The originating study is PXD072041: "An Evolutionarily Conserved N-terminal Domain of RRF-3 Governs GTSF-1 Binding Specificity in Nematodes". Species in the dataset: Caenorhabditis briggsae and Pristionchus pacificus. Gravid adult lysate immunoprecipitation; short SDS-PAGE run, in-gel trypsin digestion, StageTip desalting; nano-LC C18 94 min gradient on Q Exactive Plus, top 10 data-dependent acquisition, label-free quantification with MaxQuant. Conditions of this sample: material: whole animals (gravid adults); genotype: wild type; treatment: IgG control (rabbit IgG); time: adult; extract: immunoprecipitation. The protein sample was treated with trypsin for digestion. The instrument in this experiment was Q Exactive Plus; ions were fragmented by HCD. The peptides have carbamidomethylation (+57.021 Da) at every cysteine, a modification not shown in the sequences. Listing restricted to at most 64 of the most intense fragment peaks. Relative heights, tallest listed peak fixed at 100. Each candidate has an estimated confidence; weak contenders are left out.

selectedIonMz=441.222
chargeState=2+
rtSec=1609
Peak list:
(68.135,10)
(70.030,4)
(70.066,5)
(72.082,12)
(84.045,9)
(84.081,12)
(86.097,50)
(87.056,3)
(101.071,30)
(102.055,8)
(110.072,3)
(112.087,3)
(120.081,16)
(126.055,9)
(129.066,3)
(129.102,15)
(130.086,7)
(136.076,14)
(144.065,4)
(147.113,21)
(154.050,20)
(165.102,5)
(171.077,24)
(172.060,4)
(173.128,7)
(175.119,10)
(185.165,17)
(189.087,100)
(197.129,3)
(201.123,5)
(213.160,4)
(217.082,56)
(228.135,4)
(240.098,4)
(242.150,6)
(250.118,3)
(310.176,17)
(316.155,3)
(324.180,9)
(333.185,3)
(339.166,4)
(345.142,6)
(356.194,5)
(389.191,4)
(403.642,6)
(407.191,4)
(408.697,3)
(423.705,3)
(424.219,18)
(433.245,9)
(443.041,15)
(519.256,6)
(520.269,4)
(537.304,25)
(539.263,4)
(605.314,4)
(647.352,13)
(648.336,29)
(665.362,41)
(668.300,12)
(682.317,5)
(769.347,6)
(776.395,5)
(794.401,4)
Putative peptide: SEQLNYK
Confidence in the match: very strong, 99%
Competing matches: -
Modified residues: none; Chemical formula: C38H60N10O14; Calculated monoisotopic mass: 880.4290 Da; Share of listed intensity explained: 65%; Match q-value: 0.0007; Protein match: Fibronectin type-III domain-containing protein (WBGene00107389, A0A8R1UDF7); Location: 2625-2631
Interpreted peaks: 147.113 = y(1), 310.176 = y(2), 424.219 = y(3), 537.304 = y(4), 665.362 = y(5), 333.185 = y(5)^2+, 794.401 = y(6), 217.082 = b(2), 345.142 = b(3), 129.102 = y(1)-18, 130.086 = y(1)-17, 407.191 = y(3)-17, 648.336 = y(5)-17, 776.395 = y(6)-18, 389.191 = y(6)-17^2+, 189.087 = a(2), 228.135 = int. LN, 242.150 = int. QL, 356.194 = int. QLN, 519.256 = int. QLNY, 84.045 = Imm-E-18, 84.081 = Imm-K-17, 86.097 = Imm-L/I, 87.056 = Imm-N, 101.071 = Imm-Q, 102.055 = Imm-E, 136.076 = Imm-Y